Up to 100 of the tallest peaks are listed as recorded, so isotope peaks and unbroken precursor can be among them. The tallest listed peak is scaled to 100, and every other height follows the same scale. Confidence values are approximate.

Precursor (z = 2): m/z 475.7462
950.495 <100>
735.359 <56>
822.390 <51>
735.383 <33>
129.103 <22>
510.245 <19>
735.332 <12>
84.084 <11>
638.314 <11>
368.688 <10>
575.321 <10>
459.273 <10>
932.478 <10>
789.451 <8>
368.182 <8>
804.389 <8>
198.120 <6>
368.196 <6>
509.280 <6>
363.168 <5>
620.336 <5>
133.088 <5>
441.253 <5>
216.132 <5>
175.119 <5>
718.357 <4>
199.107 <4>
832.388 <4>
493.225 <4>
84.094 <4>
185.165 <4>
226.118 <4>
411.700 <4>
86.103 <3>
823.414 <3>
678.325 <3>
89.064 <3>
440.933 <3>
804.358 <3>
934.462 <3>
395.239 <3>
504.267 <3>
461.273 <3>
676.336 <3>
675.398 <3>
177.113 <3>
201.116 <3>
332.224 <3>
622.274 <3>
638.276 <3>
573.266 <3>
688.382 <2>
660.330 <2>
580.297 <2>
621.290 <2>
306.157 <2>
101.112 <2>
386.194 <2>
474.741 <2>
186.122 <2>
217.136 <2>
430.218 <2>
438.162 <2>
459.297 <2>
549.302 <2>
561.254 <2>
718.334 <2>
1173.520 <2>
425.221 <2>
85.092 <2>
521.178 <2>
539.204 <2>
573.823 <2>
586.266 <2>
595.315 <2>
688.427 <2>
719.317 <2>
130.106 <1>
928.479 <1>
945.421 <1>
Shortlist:
1. KSPQFGMR (0.99)
Modifications: none
Mass error: -2.7 ppm
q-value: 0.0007
Residues whose order the peaks leave open: F5-G6
Fragment ions:
m/z 735.359: y6
m/z 822.390: y7
m/z 510.245: y4
m/z 638.314: y5
m/z 368.182: y6^2
m/z 804.389: y7-H2O
m/z 198.120: b2-H2O
m/z 441.253: b4
m/z 216.132: b2
m/z 175.119: y1
m/z 199.107: b2-NH3
m/z 493.225: y4-NH3
m/z 411.700: y7^2
m/z 621.290: y5-NH3
m/z 306.157: y2
m/z 718.334: y6-NH3

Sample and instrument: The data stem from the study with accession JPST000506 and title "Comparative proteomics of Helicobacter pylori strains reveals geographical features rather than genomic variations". The sample: organism: Helicobacter pylori. The digesting enzyme was trypsin.